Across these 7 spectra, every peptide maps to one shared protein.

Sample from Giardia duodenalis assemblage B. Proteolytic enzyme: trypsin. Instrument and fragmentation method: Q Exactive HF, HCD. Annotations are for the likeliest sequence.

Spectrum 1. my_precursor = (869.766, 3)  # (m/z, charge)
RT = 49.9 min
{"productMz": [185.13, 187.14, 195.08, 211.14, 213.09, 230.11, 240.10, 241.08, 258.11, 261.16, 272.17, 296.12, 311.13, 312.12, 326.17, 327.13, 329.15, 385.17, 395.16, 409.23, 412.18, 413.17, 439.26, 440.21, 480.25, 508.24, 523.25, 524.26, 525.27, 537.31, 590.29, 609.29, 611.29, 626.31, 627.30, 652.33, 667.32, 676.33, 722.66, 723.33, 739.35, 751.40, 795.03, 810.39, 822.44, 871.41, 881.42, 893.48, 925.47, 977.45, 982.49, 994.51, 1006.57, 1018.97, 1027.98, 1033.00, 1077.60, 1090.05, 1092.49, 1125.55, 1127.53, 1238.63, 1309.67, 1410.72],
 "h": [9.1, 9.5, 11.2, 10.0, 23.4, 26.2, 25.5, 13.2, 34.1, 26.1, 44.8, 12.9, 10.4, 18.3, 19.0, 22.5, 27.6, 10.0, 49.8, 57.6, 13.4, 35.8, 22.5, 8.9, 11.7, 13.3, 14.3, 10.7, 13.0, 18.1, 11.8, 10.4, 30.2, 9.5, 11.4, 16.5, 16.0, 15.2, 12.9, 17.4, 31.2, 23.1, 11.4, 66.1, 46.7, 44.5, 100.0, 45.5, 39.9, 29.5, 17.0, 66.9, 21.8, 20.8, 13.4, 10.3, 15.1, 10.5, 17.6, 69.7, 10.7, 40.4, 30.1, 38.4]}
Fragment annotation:
ion	m/z
y2 +PR	272.17
y3 +H	409.23
y4 +D	524.26
y5 +S	611.29
y6 +Q	739.35
y7 +A	810.39
y8 +A	881.42
y9 +I	994.51
y10 +M	1125.55
y11 +L	1238.63
y12 +A	1309.67
y13 +T	1410.72
y17²⁺	925.47
y18²⁺ +N	982.49
y19²⁺ +T	1033.00
b2 +QE	258.11
b3 +A	329.15
b2-H2O	240.10
b2-NH3	241.08
b3-H2O	311.13
b3-NH3	312.12
b4-NH3	413.17
b5-H2O	525.27
b6-H2O	626.31
b6-NH3	627.30
a2	230.11
int(AL)	185.13
int(PD)	213.09
int(NPD)	327.13
int(PDNL)	440.21
Suggested sequence: QEATLTNPDNLTALMIAAQSDHPR, 99%

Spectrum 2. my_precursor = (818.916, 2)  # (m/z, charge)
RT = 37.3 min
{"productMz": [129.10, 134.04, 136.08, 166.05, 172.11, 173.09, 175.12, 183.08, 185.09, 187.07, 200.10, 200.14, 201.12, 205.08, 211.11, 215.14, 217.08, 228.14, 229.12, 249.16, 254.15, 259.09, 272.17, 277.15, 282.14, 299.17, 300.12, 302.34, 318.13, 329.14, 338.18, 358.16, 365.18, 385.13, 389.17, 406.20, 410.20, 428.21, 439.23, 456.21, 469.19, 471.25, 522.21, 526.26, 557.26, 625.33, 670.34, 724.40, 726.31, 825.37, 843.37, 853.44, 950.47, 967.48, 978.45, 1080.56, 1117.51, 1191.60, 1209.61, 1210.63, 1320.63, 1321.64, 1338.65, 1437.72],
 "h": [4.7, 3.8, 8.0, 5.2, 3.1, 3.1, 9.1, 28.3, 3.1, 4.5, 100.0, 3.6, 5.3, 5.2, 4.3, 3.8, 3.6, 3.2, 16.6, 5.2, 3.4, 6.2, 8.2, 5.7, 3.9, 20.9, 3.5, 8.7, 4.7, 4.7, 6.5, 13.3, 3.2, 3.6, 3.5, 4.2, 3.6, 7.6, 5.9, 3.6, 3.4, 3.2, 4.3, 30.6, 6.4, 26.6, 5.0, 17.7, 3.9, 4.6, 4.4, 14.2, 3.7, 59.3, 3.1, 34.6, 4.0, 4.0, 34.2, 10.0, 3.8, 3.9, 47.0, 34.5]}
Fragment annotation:
ion	m/z
y1 +R	175.12
y2 +Y	338.18
y3 +T	439.23
y4 +S	526.26
y5 +V	625.33
y6 +V	724.40
y7 +E	853.44
y8 +N	967.48
y9 +I	1080.56
y10 +E	1209.61
y11 +E	1338.65
y12 +V	1437.72
b2 +AQ	200.10
b3 +V	299.17
b4 +E	428.21
b5 +E	557.26
b6 +I	670.34
y10-H2O	1191.60
y11-H2O	1320.63
y11-NH3	1321.64
b2-NH3	183.08
b3-NH3	282.14
b4-H2O	410.20
a2	172.11
int(VE-CO)	201.12
int(VE-H2O)	211.11
int(QV)	228.14
int(VE)	229.12
int(EE)	259.09
int(VEE)	358.16
int(VEEI)	471.25
imm. Y	136.08
Suggested sequence: AQVEEINEVVSTYR, 99%

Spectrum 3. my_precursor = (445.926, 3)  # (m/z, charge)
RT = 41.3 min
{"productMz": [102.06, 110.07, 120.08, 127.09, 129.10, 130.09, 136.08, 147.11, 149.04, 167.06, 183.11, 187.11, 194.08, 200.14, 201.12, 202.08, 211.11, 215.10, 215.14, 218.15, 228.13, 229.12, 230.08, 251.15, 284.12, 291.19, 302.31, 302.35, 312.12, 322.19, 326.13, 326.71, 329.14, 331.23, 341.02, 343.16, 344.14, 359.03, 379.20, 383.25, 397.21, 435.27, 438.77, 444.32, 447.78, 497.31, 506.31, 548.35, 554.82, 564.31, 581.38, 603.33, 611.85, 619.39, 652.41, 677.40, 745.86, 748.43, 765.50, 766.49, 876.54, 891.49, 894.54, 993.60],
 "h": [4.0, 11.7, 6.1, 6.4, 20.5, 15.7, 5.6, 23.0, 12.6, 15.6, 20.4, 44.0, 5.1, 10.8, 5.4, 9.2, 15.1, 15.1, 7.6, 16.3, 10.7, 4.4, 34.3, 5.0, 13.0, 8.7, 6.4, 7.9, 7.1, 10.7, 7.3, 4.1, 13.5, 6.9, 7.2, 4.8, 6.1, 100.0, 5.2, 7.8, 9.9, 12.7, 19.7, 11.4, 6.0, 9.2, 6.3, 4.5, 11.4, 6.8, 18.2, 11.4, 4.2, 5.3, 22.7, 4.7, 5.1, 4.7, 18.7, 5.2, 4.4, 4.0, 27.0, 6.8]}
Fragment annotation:
ion	m/z
y1 +K	147.11
y2 +A	218.15
y3 +L	331.23
y4 +L	444.32
y5 +H	581.38
y5²⁺	291.19
y6 +A	652.41
y6²⁺	326.71
y7 +L	765.50
y7²⁺	383.25
y8 +E	894.54
y8²⁺	447.78
y9 +V	993.60
y9²⁺	497.31
y10²⁺ +D	554.82
y11²⁺ +N	611.85
b2 +LN	228.13
b3 +D	343.16
y1-H2O	129.10
y1-NH3	130.09
y2-NH3	201.12
y8-H2O	876.54
y8-H2O²⁺	438.77
y11-NH3²⁺	603.33
b2-NH3	211.11
b3-NH3	326.13
a2	200.14
int(DV-CO)	187.11
int(ND-CO)	202.08
int(DV)	215.10
int(VE)	229.12
int(ND)	230.08
int(HL)	251.15
int(LAH)	322.19
int(NDV)	329.14
int(DVE)	344.14
int(LAHL)	435.27
imm. E	102.06
imm. H	110.07
Suggested sequence: LNDVELAHLLAK, 99%

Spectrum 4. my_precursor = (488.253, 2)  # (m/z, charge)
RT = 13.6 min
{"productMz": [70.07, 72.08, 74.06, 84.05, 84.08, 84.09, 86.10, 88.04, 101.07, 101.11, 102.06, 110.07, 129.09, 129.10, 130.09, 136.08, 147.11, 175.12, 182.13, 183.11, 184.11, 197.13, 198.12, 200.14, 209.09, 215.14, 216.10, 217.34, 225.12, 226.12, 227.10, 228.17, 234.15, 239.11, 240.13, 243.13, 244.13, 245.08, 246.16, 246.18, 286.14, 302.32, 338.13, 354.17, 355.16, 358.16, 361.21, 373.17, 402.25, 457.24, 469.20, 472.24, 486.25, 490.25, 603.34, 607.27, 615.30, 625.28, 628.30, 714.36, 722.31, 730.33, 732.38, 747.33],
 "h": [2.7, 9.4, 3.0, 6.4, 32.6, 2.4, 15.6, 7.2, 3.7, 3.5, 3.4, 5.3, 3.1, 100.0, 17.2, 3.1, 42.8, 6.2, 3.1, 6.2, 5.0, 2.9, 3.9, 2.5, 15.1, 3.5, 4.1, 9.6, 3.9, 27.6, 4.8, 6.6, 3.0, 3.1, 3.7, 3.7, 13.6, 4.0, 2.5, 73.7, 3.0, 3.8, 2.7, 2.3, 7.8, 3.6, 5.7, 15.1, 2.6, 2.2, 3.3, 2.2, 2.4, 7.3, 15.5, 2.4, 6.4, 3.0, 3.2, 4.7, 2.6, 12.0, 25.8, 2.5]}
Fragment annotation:
ion	m/z
y1 +K	147.11
y2 +V	246.18
y3 +D	361.21
y4 +E	490.25
y5 +I	603.34
y6 +E	732.38
b2 +DK	244.13
b3 +E	373.17
b4 +I	486.25
b5 +E	615.30
b6 +D	730.33
y1-H2O	129.10
y1-NH3	130.09
y2-H2O	228.17
y4-H2O	472.24
y6-H2O	714.36
b2-H2O	226.12
b2-NH3	227.10
b3-H2O	355.16
a1	88.04
int(EI-CO)	215.14
int(EI-H2O)	225.12
int(EI)	243.13
int(ED)	245.08
int(IED)	358.16
imm. V	72.08
imm. E-H2O	84.05
imm. K-NH3	84.08
imm. L/I	86.10
imm. K	101.11
imm. E	102.06
Suggested sequence: DKEIEDVK, 99%

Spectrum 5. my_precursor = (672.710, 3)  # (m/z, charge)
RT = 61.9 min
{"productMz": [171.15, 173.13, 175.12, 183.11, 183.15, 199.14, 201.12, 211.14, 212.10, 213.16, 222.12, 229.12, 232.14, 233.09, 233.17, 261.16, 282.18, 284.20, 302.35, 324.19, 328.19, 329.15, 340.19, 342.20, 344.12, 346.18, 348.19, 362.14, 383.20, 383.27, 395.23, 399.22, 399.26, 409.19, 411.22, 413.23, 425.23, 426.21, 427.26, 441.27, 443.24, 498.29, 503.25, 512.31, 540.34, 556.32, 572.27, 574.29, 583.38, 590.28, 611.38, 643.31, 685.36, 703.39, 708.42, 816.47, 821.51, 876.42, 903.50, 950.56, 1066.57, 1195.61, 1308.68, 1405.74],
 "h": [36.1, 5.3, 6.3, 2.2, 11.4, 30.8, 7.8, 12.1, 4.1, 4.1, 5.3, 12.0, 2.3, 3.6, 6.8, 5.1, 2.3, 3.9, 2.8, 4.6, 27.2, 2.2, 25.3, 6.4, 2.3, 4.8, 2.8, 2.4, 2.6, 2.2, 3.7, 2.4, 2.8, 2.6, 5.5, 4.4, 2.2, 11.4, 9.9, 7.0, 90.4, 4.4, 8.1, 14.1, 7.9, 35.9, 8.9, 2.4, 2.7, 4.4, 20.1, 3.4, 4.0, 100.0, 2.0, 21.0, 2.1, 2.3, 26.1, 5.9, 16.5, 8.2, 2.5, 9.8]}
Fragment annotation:
ion	m/z
y1 +R	175.12
y2 +G	232.14
y3 +N	346.18
y4 +P	443.24
y4²⁺	222.12
y5 +L	556.32
y6 +F	703.39
y7 +I	816.47
y8 +S	903.50
y9 +Y	1066.57
y10 +E	1195.61
y12 +PL	1405.74
b2 +VV	199.14
b3 +E	328.19
b4 +V	427.26
b5 +L	540.34
b6 +A	611.38
b7 +P	708.42
b8 +L	821.51
b9 +E	950.56
y3-NH3	329.15
y4-H2O	425.23
y4-NH3	426.21
a2	171.15
a6	583.38
int(SI-CO)	173.13
int(SI-H2O)	183.11
int(PL-CO)	183.15
int(SI)	201.12
int(PL)	211.14
int(PN)	212.10
int(VL)	213.16
int(VE)	229.12
int(IF-CO)	233.17
int(IF)	261.16
int(LAP)	282.18
int(VLA)	284.20
int(EVL-H2O)	324.19
int(PLE)	340.19
int(EVL)	342.20
int(SIF)	348.19
int(APLE)	411.22
int(VEVL)	441.27
int(PLEY)	503.25
int(PLEYS)	590.28
Suggested sequence: VVEVLAPLEYSIFLPNGR, 99%

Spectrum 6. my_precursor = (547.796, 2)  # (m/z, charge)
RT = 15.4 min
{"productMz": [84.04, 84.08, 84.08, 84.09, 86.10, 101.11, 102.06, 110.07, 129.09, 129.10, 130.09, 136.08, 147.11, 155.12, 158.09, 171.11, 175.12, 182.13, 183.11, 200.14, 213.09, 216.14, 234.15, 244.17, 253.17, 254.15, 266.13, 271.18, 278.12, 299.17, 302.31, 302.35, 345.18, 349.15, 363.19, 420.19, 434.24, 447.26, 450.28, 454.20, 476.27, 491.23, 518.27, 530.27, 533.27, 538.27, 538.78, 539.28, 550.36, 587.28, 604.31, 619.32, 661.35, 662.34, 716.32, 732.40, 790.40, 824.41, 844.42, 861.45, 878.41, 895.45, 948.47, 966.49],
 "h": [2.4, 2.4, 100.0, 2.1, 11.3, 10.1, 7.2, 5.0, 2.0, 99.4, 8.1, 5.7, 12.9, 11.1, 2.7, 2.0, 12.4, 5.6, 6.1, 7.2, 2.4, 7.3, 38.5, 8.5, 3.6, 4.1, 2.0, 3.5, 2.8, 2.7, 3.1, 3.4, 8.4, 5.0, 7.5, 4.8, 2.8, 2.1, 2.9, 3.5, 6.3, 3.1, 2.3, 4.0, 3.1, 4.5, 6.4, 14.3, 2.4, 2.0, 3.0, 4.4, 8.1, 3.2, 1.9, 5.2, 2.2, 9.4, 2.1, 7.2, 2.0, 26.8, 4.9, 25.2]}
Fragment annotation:
ion	m/z
y1 +K	147.11
y2 +S	234.15
y3 +E	363.19
y4 +L	476.27
y6 +NA	661.35
y7 +Y	824.41
y8 +A	895.45
y9 +A	966.49
b2 +KA	200.14
b3 +A	271.18
b4 +Y	434.24
b6 +NA	619.32
b7 +L	732.40
b8 +E	861.45
b9 +S	948.47
y1-H2O	129.10
y1-NH3	130.09
y2-H2O	216.14
y3-H2O	345.18
y8-NH3	878.41
b2-H2O	182.13
b2-NH3	183.11
b3-H2O	253.17
b3-NH3	254.15
b5-H2O	530.27
b8-NH3	844.42
a1	101.11
precursor-NH3²⁺	539.28
int(NAL)	299.17
int(AYN)	349.15
int(AAYN)	420.19
imm. E-H2O	84.04
imm. K-NH3	84.08
imm. L/I	86.10
imm. E	102.06
imm. Y	136.08
Suggested sequence: KAAYNALESK, 99%

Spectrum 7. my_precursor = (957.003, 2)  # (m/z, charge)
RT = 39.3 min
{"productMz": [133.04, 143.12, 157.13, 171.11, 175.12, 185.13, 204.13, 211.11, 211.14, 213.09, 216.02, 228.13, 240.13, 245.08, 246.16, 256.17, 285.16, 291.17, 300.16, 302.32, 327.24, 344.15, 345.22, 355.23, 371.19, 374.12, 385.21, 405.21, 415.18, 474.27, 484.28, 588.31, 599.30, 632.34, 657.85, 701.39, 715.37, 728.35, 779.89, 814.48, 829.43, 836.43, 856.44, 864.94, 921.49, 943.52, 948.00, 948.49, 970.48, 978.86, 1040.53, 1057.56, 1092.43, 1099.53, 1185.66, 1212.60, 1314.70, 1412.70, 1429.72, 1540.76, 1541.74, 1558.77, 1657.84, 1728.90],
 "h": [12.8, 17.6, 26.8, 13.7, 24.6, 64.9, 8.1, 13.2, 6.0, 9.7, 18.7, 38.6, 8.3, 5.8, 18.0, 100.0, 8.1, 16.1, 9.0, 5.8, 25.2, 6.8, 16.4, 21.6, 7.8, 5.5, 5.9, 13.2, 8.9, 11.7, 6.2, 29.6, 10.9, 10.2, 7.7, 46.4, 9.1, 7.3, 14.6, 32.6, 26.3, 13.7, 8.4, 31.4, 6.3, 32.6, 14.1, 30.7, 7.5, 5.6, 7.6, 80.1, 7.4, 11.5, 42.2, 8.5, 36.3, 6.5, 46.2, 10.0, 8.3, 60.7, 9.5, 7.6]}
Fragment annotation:
ion	m/z
y1 +R	175.12
y2 +A	246.16
y3 +V	345.22
y4 +E	474.27
y5 +N	588.31
y6 +L	701.39
y7 +I	814.48
y8 +E	943.52
y9 +N	1057.56
y10 +K	1185.66
y11 +E	1314.70
y11²⁺	657.85
y12 +D	1429.72
y12²⁺	715.37
y13 +E	1558.77
y13²⁺	779.89
y14 +V	1657.84
y14²⁺	829.43
y15²⁺ +A	864.94
y16²⁺ +L	921.49
b2 +AL	185.13
b3 +A	256.17
b4 +V	355.23
b5 +E	484.28
b6 +D	599.30
b7 +E	728.35
b8 +K	856.44
b9 +N	970.48
b10 +E	1099.53
y9-NH3	1040.53
y12-NH3	1412.70
y13-H2O	1540.76
y13-NH3	1541.74
a2	157.13
a4	327.24
precursor-H2O²⁺	948.00
precursor-NH3²⁺	948.49
int(AV-CO)	143.12
int(AV)	171.11
int(LN)	228.13
int(ED)	245.08
int(AVE)	300.16
int(VED)	344.15
int(EDE)	374.12
int(AVED)	415.18
Suggested sequence: ALAVEDEKNEILNEVAR, 99%

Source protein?
Protein 21.1 (QR46_0232, A0A132P0C5).

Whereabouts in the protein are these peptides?
LNDVELAHLLAK (46-57), QEATLTNPDNLTALMIAAQSDHPR (58-81), VVEVLAPLEYSIFLPNGR (82-99), DKEIEDVK (443-450), AQVEEINEVVSTYR (451-464), ALAVEDEKNEILNEVAR (467-483), KAAYNALESK (485-494).

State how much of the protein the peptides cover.
In residues: 103 of 786, or 13%.